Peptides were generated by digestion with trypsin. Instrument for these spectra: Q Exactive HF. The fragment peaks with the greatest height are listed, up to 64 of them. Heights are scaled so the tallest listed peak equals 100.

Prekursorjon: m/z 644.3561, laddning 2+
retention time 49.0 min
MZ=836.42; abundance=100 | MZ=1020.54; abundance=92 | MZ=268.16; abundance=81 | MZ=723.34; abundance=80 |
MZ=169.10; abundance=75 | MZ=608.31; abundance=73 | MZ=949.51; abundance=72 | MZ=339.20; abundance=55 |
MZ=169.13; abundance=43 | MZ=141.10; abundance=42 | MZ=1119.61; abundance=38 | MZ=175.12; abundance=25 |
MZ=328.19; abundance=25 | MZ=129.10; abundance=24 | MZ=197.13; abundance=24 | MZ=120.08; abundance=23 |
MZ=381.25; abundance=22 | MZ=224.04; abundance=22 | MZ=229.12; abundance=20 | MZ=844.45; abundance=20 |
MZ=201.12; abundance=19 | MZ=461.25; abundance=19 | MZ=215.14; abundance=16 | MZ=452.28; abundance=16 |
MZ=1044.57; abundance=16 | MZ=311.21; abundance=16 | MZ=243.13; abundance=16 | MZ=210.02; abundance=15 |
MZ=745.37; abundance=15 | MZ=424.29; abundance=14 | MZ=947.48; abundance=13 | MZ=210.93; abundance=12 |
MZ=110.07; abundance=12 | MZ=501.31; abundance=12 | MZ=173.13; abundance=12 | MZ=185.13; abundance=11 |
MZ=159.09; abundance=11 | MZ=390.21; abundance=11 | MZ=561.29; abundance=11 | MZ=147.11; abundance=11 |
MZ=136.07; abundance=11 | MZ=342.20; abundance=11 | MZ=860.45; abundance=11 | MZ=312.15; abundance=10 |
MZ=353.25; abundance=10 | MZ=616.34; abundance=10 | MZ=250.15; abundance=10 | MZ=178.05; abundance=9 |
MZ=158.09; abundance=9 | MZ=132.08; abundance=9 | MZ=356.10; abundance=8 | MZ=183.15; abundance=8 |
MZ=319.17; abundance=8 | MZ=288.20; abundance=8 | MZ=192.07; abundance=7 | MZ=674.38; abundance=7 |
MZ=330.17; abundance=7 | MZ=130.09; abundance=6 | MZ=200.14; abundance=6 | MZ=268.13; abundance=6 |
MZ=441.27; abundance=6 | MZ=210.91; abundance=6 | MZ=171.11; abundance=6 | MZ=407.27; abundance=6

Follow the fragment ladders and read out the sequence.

The neutral mass calculated from the precursor m/z 644.3561 and charge 2+ is 1286.698 Da.

Reading the y ions from the C-terminus, with water plus a proton (19.018) as the start:
y1 175.12: +156.10 = R
y3 319.17: +144.05 = a gap that may be G + S (this step gives no order)
y4 390.21: +71.04 = A
y5 461.25: +71.04 = A
y6 608.31: +147.06 = F
y7 723.34: +115.03 = D
y8 836.42: +113.08 = L/I
y9 949.51: +113.09 = L/I
y10 1020.54: +71.03 = A
y11 1119.61: +99.07 = V
MH+ exceeds the last y ion by 168.09, corresponding to a gap that may be A + P (this step gives no order)

b series (read from the N-terminus; start 1.007, a proton):
b2 169.10: +168.09 = a gap that may be A + P (this step gives no order)
b3 268.16: +99.06 = V
b4 339.20: +71.04 = A
b5 452.28: +113.08 = L/I

Together the steps give [168.09]VALLDFAA[144.05]R, with each open stretch written as its mass. Leu and Ile weigh the same, so both are written L.

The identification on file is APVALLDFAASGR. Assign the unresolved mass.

168.09 Da is AP, whose residues add up to 168.090.
144.05 Da is SG, whose residues add up to 144.053.
Total: 1286.698 Da calculated, 1286.698 Da from the precursor.

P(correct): 0.99
Ion assignments: 120.08 (immonium F) | 141.10 (a2) | 158.09 (y1-NH3) | 169.10 (b2) | 169.13 (int. PV-CO) | 171.11 (int. VA) | 175.12 (y1) | 185.13 (int. AL) | 197.13 (int. PV) | 201.12 (int. LD-CO) | 229.12 (int. LD) | 250.15 (b3-H2O) | 268.16 (b3) | 311.21 (a4) | 319.17 (y3) | 339.20 (b4) | 342.20 (int. LLD) | 381.25 (int. PVAL) | 390.21 (y4) | 424.29 (a5) | 452.28 (b5) | 461.25 (y5) | 608.31 (y6) | 723.34 (y7) | 836.42 (y8) | 949.51 (y9) | 1020.54 (y10) | 1119.61 (y11)